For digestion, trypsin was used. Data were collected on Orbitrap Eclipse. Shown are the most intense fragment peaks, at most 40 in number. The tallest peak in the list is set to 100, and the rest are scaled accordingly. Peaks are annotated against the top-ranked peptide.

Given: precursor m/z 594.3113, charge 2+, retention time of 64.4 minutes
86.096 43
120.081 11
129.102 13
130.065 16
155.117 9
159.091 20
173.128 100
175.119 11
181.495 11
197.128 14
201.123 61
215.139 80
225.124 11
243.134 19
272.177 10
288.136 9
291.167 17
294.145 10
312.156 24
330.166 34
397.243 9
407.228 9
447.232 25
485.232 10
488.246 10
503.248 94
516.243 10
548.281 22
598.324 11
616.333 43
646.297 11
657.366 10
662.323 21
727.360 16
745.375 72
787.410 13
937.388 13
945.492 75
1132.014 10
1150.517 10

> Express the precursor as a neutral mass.
Neutral mass = 2 × (m/z − 1.00728) = 1186.608 Da.

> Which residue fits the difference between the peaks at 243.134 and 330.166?
For a gap of 87.032, the match is serine (S), with residue mass 87.032.

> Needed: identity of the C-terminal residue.
Lysine (K)

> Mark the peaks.
  291.167 y3
  503.248 y5
  616.333 y6
  745.375 y7
  945.492 y9
  243.134 b2
  330.166 b3
  129.102 y1-H2O
  598.324 y6-H2O
  727.360 y7-H2O
  225.124 b2-H2O
  312.156 b3-H2O
  215.139 a2
  173.128 IS-CO internal
  201.123 IS internal
  86.096 Imm-L/I

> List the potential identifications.
EISIELPDGSK
Posterior probability: 0.99

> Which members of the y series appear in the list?
y3, y5, y6, y7 and y9.

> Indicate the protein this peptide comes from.
threonine--tRNA ligase (TGME49_300260, S8EWL8), residues 118 to 128.

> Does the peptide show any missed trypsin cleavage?
Zero.

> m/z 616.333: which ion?
For m/z 616.333, the assignment is y6: the last 6 residues (LPDGSK), charge 1+.